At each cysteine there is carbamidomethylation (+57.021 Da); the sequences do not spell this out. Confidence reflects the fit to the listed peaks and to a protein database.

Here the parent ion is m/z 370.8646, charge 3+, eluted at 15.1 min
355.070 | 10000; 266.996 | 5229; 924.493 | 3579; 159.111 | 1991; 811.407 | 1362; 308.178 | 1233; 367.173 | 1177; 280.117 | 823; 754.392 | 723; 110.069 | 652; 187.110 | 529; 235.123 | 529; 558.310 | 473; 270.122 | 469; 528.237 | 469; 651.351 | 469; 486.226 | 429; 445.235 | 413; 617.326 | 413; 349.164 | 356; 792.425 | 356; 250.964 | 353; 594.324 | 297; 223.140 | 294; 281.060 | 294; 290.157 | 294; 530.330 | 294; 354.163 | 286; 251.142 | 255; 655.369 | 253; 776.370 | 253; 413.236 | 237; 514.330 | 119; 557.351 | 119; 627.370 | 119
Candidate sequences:
#1 SVIGHLHPHGG | 0.99
Elemental formula: C49H75N17O13
Calculated mass: 1109.5730 Da
Share of listed intensity explained: 29%
Bond coverage: 6 of 10
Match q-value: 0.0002
Protein: Isocitrate dehydrogenase [NAD] subunit, mitochondrial (Idh3b, Q91VA7)
Position in protein: 374-384
Species: Mus musculus
Observed mass: 1109.572 Da
Order taken from the database: S1-V2, L6-H7, H9-G11
Annotated peaks: 270.122 = y3, 367.173 = y4, 617.326 = y6, 754.392 = y7, 811.407 = y8, 924.493 = y9, 187.110 = b2, 349.164 = y4-H2O, 308.178 = IGH internal, 445.235 = GHLH internal

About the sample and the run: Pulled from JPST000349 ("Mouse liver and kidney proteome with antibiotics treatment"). The biological material was derived from Mus musculus. Protease for the digest: trypsin. Instrument of acquisition: TripleTOF 5600.